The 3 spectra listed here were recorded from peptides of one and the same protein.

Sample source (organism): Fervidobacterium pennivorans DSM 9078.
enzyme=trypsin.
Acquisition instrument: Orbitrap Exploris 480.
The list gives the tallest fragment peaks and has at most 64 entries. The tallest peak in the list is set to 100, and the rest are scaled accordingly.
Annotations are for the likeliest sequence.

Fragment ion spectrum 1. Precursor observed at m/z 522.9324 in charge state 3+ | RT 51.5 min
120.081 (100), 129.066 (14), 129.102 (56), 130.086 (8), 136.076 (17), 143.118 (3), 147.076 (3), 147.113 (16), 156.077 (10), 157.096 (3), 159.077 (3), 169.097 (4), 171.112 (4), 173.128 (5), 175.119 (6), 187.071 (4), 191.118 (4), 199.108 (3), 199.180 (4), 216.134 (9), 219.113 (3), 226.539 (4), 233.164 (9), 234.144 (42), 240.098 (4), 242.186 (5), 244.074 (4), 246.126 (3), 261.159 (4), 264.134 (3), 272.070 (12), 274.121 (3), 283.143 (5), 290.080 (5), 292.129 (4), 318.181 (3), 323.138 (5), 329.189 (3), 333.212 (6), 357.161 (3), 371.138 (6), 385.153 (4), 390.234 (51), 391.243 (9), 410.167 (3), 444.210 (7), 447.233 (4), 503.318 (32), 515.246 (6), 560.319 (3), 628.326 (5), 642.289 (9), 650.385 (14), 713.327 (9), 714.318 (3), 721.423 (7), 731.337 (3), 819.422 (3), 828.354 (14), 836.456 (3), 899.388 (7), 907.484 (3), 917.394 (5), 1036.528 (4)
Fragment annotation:
* 147.11 = y1
* 234.14 = y2
* 333.21 = y3
* 390.23 = y4
* 503.32 = y5
* 650.39 = y6
* 721.42 = y7
* 836.46 = y8
* 907.48 = y9
* 1036.53 = y10
* 290.08 = b2
* 731.34 = b6
* 917.39 = b8
* 129.10 = y1-H2O
* 130.09 = y1-NH3
* 216.13 = y2-H2O
* 819.42 = y8-NH3
* 272.07 = b2-H2O
* 385.15 = b3-H2O
* 642.29 = b5-H2O
* 713.33 = b6-H2O
* 828.35 = b7-H2O
* 899.39 = b8-H2O
* 143.12 = int(IG-CO)
* 157.10 = int(GV)
* 159.08 = int(AD-CO)
* 171.11 = int(IG)
* 187.07 = int(AD)
* 191.12 = int(AF-CO)
* 219.11 = int(AF)
* 233.16 = int(FI-CO)
* 242.19 = int(LK)
* 246.13 = int(C(cam)L-CO)
* 261.16 = int(FI)
* 274.12 = int(C(cam)L)
* 318.18 = int(FIG)
* 444.21 = int(KEAD)
* 120.08 = imm. F
Best hit: EC(cam)LKEADAFIGVSK
Match probability: 0.99

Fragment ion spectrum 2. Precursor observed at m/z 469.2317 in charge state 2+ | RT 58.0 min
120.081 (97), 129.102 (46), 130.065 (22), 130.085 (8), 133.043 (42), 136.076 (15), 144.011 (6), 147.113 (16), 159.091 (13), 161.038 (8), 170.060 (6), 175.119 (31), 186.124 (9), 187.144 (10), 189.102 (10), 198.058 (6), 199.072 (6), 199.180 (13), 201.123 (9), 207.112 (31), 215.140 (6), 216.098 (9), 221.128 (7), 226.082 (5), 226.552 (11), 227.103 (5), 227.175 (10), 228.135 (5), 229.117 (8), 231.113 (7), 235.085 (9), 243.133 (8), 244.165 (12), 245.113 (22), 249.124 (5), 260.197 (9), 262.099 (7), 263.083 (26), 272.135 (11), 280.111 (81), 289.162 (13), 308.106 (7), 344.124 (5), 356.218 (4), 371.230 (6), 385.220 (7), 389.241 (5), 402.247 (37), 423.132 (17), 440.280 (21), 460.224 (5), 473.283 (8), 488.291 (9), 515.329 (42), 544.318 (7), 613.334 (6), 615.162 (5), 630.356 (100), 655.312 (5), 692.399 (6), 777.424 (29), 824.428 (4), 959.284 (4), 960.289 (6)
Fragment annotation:
* 175.12 = y1
* 289.16 = y2
* 402.25 = y3
* 515.33 = y4
* 630.36 = y5
* 777.42 = y6
* 308.11 = b2
* 423.13 = b3
* 272.14 = y2-NH3
* 385.22 = y3-NH3
* 613.33 = y5-NH3
* 133.04 = a1
* 280.11 = a2
* 460.22 = p-H2O 2+
* 199.18 = int(IL-CO)
* 201.12 = int(DI-CO)
* 227.18 = int(IL)
* 228.14 = int(LN)
* 229.12 = int(DI)
* 120.08 = imm. F
Best hit: C(cam)FDILNR
Match probability: 0.99

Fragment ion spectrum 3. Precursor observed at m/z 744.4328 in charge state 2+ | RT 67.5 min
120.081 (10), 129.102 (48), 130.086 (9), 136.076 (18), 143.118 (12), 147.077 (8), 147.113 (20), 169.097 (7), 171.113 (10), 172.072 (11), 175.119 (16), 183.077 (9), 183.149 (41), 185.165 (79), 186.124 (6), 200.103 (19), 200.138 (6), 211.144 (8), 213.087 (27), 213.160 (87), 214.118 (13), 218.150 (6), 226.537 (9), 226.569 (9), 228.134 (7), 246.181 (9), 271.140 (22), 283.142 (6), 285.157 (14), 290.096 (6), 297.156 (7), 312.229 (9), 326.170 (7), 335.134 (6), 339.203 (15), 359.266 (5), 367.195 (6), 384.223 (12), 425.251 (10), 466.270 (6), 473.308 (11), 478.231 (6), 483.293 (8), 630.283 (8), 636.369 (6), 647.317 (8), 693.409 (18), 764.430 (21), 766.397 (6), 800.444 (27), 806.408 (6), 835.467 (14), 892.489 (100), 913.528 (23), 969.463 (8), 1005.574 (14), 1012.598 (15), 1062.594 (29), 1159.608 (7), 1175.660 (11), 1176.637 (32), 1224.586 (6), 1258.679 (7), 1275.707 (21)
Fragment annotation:
* 147.11 = y1
* 246.18 = y2
* 359.27 = y3
* 473.31 = y4
* 636.37 = y5
* 764.43 = y7
* 835.47 = y8
* 892.49 = y9
* 1005.57 = y10
* 1062.59 = y11
* 1176.64 = y12
* 1275.71 = y13
* 213.16 = b2
* 312.23 = b3
* 483.29 = b5
* 129.10 = y1-H2O
* 130.09 = y1-NH3
* 1159.61 = y12-NH3
* 1258.68 = y13-NH3
* 466.27 = b5-NH3
* 185.17 = a2
* 143.12 = int(GI-CO)
* 171.11 = int(GI)
* 172.07 = int(NG)
* 186.12 = int(VN-CO)
* 200.10 = int(GAA)
* 200.14 = int(NI-CO)
* 214.12 = int(VN)
* 228.13 = int(NI)
* 271.14 = int(VNG)
* 285.16 = int(NGI)
* 335.13 = int(GYN)
* 384.22 = int(VNGI)
* 136.08 = imm. Y
Best hit: IVVNGIGAAGYNIVK
Match probability: 0.99

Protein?
Malic enzyme (Ferpe_0524, H9UAW9).

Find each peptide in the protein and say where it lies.
CFDILNR (135-141), IVVNGIGAAGYNIVK (182-196), ECLKEADAFIGVSK (243-256).

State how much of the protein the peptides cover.
36 of 373 residues; coverage 10%.